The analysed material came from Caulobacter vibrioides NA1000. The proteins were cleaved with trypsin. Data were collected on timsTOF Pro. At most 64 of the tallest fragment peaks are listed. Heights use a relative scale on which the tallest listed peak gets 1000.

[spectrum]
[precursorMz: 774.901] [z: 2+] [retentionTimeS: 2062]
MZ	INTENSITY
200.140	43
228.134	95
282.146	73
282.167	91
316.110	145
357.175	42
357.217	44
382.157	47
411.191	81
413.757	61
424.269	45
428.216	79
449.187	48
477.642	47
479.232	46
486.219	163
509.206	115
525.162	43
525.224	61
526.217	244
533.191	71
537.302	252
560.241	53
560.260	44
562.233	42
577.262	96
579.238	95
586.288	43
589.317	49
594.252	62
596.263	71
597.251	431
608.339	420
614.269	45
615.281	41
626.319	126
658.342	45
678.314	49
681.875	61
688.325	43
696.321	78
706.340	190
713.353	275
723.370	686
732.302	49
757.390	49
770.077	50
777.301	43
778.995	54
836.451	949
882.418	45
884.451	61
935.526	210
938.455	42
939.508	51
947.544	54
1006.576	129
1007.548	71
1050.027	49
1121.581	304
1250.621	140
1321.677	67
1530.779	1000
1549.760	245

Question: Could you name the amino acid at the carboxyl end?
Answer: K (lysine).

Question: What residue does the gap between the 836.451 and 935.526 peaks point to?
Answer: Measured gap 99.075 versus residue mass 99.068: a match to valine (V).

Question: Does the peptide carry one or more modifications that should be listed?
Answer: Yes, modified as follows: deamidation on N9.

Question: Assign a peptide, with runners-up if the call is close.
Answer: {"QVAEDAVLN(+0.98)ANYIK": "98%"}

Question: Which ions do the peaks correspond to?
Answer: 836.451 [y7], 723.370 [y6], 597.251 [b6-17], 608.339 [y5], 1121.581 [y10], 713.353 [b7], 537.302 [y4], 526.217 [b5-17], 935.526 [y8], 706.340 [y6-17], 1250.621 [y11], 1006.576 [y9], 228.134 [b2], 411.191 [b4-17], 428.216 [b4], 696.321 [b7-17], 282.146 [b3-17], 596.263 [b6-18], 1321.677 [y12], 525.224 [b5-18], 614.269 [b6], 200.140 [a2], 586.288 [a6]